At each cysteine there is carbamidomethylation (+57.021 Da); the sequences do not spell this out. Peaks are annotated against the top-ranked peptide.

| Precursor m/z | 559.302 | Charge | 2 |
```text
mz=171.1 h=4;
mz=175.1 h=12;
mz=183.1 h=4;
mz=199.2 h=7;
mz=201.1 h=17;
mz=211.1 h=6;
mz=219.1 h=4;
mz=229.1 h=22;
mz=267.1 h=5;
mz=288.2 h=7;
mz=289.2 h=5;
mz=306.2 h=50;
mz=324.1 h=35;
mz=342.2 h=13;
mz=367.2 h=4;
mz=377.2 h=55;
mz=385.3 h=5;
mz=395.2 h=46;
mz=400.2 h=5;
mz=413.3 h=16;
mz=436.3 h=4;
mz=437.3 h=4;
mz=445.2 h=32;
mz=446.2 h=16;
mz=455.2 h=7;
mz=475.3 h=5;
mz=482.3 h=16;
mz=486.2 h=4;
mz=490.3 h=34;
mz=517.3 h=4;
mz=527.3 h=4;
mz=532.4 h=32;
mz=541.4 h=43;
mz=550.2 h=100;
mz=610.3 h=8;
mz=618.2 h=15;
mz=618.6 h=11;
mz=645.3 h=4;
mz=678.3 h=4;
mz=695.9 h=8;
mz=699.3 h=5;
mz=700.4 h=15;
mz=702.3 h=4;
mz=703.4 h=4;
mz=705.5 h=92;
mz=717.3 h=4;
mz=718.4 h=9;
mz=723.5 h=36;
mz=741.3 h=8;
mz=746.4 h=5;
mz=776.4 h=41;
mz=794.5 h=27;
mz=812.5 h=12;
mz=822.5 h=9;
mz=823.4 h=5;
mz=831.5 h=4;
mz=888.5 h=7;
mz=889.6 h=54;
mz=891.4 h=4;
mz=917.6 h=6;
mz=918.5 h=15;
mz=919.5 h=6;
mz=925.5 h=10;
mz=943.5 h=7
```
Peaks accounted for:
175.1 y1 +R
306.2 y2 +M
377.2 y3 +A
490.3 y4 +L
618.2 y5 +Q
705.5 y6 +S
776.4 y7 +A
889.6 y8 +L
445.2 y8²⁺
229.1 b2 +EV
342.2 b3 +L
413.3 b4 +A
812.5 b8
943.5 b9 +M
288.2 y2-H2O
211.1 b2-H2O
324.1 b3-H2O
395.2 b4-H2O
482.3 b5-H2O
610.3 b6-H2O
723.5 b7-H2O
794.5 b8-H2O
925.5 b9-H2O
201.1 a2
385.3 a4
550.2 precursor-H2O²⁺
Call: EVLASQLAMR
Match probability: 0.99
Runners-up: nothing close
PTMs: none
Calculated monoisotopic mass: 1116.5961 Da
Explained intensity: 72%
Bond coverage: 8 of 9
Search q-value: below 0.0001
From protein: Uncharacterized protein (AB1Y20_006439, A0AB34IY52)
Taxon: Prymnesium parvum
Observed mass: 1116.589 Da
Residues the ladder does not order: E1-V2

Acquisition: Species: Prymnesium parvum. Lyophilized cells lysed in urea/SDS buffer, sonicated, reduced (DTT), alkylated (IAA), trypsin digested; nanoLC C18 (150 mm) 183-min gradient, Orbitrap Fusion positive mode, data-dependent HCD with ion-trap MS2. The sample: strain: 12B1; material: lyophilized cell pellet; extract: tryptic peptides (urea/SDS lysate). The proteins were cleaved with trypsin. Instrument: Orbitrap Fusion (fragmentation by CID). Fragments were measured at unit resolution, so match them within 0.5 m/z.